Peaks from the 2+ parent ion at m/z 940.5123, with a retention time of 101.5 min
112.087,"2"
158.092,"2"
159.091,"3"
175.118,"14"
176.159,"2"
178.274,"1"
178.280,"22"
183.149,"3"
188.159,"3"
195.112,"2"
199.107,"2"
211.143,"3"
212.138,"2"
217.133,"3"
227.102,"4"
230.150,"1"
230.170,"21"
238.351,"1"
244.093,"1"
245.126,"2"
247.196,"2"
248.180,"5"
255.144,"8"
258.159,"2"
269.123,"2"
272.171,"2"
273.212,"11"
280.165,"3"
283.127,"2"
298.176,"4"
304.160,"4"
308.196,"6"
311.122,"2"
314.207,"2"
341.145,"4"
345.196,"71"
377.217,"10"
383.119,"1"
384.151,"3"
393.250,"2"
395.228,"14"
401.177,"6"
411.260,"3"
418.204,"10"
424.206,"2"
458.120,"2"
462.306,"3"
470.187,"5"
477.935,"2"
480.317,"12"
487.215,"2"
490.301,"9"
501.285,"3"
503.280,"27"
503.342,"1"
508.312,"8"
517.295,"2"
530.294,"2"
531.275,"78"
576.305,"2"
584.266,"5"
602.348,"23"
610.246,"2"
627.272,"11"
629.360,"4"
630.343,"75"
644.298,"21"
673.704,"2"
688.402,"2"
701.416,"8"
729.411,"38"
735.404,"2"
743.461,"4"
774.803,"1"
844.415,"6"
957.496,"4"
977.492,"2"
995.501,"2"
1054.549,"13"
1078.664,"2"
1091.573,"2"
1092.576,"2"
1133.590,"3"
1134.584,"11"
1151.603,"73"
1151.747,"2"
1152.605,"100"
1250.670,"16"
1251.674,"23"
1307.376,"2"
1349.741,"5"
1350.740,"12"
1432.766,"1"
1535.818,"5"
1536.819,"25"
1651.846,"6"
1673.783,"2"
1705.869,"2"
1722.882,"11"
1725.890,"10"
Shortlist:
1. [TMT6plex]-DWVVPPLSIPENER 99%
Chemical formula: C83[13C]4H135N20[15N]O25 | Monoisotopic mass: 1879.0043 Da | Error: +3.1 ppm | Explained intensity: 76% | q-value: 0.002 | Protein match: hydroxyisourate hydrolase (LOC489647, A0A8C0MZB2)
Interpreted peaks: immonium R-NH3 = 112.087, y1-NH3 = 158.092, immonium W = 159.091, y1 = 175.118, int. PL-CO = 183.149, int. PP = 195.112, int. PE-CO = 199.107, int. PL = 211.143, int. PE = 227.102, whole tag = 230.170, int. EN = 244.093, int. PLS-H2O = 280.165, int. PLS = 298.176, y2 = 304.160, int. PPL = 308.196, int. LSI = 314.207, int. PEN = 341.145, b1 = 345.196, int. VVPP = 393.250, int. PPLS = 395.228, y3-NH3 = 401.177, int. PLSI = 411.260, y3 = 418.204, int. PENE = 470.187, a2 = 503.280, int. PPLSI = 508.312, b2 = 531.275, y10²⁺ = 576.305, a3 = 602.348, y5-NH3 = 627.272, b3 = 630.343, y5 = 644.298, a4 = 701.416, b4 = 729.411, y7 = 844.415, y8 = 957.496, y9 = 1054.549, y10-H2O = 1133.590, y10-NH3 = 1134.584, y10 = 1151.603, y10+i = 1152.605, y11 = 1250.670, y11+i = 1251.674, y12 = 1349.741, y13 = 1535.818

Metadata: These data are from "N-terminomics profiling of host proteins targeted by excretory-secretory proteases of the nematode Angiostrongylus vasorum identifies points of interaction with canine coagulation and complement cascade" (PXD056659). Organisms in this study: Canis lupus familiaris and Angiostrongylus vasorum. ProteoMiner enrichment, reduction/alkylation, TMT10plex N-terminal labelling, pooling, trypsin digestion, HPG-ALD polymer negative selection (TAILS), C18 cleanup; nanoLC C18 Orbitrap Fusion Lumos DDA, HCD, positive mode. Sample details: material: serum; health: healthy; tmt channels: Angiostrongylus vasorum ESP-treated and PBS control, 5 dogs each; extract: post-polymer N-terminal peptides (TAILS). The protease used was trypsin. Tandem mass spectra were obtained on Orbitrap Fusion Lumos by means of HCD fragmentation.